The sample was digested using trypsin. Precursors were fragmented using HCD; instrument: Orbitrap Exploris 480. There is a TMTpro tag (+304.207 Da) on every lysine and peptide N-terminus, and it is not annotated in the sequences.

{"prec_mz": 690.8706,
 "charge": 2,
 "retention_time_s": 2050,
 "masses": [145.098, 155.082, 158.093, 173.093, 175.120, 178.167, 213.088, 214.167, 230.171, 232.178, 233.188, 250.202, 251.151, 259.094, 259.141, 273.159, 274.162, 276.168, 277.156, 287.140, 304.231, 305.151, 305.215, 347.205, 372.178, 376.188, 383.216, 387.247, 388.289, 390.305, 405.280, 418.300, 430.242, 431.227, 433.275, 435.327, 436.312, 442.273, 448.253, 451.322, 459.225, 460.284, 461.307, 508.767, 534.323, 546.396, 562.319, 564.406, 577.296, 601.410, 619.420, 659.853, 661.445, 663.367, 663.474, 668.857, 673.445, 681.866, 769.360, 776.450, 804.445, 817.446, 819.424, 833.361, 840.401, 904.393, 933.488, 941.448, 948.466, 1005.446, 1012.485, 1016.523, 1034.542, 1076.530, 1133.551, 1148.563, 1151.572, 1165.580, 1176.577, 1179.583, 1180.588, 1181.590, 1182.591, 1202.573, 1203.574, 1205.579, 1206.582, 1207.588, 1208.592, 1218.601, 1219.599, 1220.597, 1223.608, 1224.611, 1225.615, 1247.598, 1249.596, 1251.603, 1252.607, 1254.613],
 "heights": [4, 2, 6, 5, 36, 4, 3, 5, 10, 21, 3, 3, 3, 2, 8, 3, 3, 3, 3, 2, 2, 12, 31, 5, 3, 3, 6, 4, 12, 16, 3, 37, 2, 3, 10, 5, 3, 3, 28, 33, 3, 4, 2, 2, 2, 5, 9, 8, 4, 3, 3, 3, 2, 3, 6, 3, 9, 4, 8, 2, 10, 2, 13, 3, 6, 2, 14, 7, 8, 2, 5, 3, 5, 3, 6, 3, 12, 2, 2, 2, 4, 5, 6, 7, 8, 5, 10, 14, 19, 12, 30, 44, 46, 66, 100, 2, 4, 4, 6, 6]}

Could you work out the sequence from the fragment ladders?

The 2+ precursor ion, m/z 690.8706, has neutral mass 1379.727 Da.

The y ladder begins at 19.018 (water plus a proton) and is read from the C-terminus:
y1 175.120: +156.102 = R
y2 276.168: +101.048 = T
y3 347.205: +71.037 = A
y4 448.253: +101.048 = T
y5 577.296: +129.043 = E
y7 819.424: +242.128 = possibly E + L/I (order not shown)
y8 948.466: +129.042 = E
Taking the last y ion from MH+ leaves 432.27 = Q with the terminal +304.21

Start at 1.007 (a proton) and follow the b series from the N-terminus:
b1 433.275: +432.268 = Q with the terminal +304.21
b2 562.319: +129.044 = E
b4 804.445: +242.126 = possibly E + L/I (order not shown)
b5 933.488: +129.043 = E
b6 1034.542: +101.054 = T
Between the last b ion and the whole peptide (MH+ - H2O): 328.18 = an unread stretch

Reading, N- to C-terminus: QE<gap 242.126>ETATR (unresolved stretches are given as masses).

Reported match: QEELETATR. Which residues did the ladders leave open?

EL accounts for the 242.126 gap (calc. 242.127).
Peptide mass: 1379.722 Da (calculated).

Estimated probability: 99%
Explained peaks: y1 (175.120); y2 (276.168); y3 (347.205); y4 (448.253); y5 (577.296); y7 (819.424); y8 (948.466); b1 (433.275); b2 (562.319); b4 (804.445); b5 (933.488); b6 (1034.542); y1-NH3 (158.093); y2-NH3 (259.141); y4-H2O (430.242); y4-NH3 (431.227); b6-H2O (1016.523); a1 (405.280); a2 (534.323); a3 (663.367); a4 (776.450); precursor-H2O++ (681.866); intact tag (305.215)